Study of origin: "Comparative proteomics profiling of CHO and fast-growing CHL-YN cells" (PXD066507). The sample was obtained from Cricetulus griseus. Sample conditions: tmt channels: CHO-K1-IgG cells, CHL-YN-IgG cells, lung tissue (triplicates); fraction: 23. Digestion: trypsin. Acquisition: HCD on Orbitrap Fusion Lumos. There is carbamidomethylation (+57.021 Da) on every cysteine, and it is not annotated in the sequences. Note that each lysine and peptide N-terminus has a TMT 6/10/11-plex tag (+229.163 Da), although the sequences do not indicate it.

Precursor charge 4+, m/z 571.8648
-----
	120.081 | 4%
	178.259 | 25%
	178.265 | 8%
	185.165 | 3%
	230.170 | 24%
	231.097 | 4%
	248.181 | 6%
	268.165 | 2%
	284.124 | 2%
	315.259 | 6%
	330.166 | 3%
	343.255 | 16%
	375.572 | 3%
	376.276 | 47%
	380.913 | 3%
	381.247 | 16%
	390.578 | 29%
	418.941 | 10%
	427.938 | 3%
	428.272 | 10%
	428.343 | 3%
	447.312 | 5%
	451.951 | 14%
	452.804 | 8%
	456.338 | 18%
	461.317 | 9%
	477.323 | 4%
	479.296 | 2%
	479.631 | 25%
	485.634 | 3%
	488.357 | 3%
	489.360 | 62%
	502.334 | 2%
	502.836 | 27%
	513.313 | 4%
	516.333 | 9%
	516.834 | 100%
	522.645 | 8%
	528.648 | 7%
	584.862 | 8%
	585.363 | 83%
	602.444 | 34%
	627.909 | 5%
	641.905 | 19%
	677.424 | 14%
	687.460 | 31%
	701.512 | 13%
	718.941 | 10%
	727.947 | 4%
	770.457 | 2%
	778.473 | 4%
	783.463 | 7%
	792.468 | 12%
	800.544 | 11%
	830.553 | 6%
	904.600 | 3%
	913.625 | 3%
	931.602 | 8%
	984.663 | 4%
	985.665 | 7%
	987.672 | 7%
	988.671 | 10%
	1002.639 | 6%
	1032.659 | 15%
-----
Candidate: KLFGQHLATEVILK, very high, 99%
Precursor error: +0.6 ppm; Intensity explained: 63%; Backbone bonds with an ion: 10 of 13; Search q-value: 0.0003; Protein match: Torsin (Tor1b, A0A8C2N1C1); Protein's organism: Cricetulus griseus; Measured neutral mass: 2283.430 Da
Interpreted peaks:
376.276 y1
489.360 y2
602.444 y3
701.512 y4
830.553 y5
931.602 y6
1002.639 y7
904.600 b4
452.804 b4++
1032.659 b5
516.834 b5++
585.363 b6++
390.578 b6+++
641.905 b7++
428.272 b7+++
677.424 b8++
451.951 b8+++
727.947 b9++
485.634 b9+++
792.468 b10++
528.648 b10+++
718.941 b9-H2O++
783.463 b10-H2O++
231.097 TE internal
330.166 TEV internal
120.081 imm. F
230.170 tag ion